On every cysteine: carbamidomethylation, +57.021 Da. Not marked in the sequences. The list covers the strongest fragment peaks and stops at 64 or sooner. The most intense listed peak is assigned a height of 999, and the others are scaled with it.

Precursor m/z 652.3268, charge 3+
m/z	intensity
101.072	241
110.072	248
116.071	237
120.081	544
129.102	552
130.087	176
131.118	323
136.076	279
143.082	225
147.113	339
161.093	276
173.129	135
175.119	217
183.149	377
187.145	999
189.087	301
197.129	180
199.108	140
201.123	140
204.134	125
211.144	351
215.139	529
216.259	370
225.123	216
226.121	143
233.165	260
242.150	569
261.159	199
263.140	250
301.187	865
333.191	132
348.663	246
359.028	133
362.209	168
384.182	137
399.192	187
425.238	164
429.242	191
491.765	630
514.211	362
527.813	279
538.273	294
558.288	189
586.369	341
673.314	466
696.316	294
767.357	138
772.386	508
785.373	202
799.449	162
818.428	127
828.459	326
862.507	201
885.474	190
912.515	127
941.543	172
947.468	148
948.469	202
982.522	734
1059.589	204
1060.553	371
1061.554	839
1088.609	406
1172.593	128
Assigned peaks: 147.113 -> y(1) +K; 204.134 -> y(2) +G; 301.187 -> y(3) +P; 429.242 -> y(5) +GA; 558.288 -> y(6) +E; 673.314 -> y(7) +D; 772.386 -> y(8) +V; 885.474 -> y(9) +L; 982.522 -> y(10) +P; 491.765 -> y(10) 2+; 189.087 -> b(2) +ST; 129.102 -> y(1)-H2O; 130.087 -> y(1)-NH3; 161.093 -> a(2); 226.121 -> GAP internal; 425.238 -> PLVD internal; 514.211 -> PTAED internal
Possible identities:
  STPTAEDVTAPLVDEGAPGK | very strong, 99%
Theoretical neutral mass: 1953.9531 Da; Mass error: +2.8 ppm; Matched intensity: 32%; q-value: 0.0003; Organism: Homo sapiens; Precursor neutral mass: 1953.959 Da

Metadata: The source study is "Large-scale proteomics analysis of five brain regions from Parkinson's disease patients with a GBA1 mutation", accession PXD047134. Organism of origin: Homo sapiens. Recorded for this sample: material: brain tissue; clinical group: idiopathic Parkinson's disease. Protease used: trypsin. The instrument was Q Exactive HF, and the fragmentation method was HCD.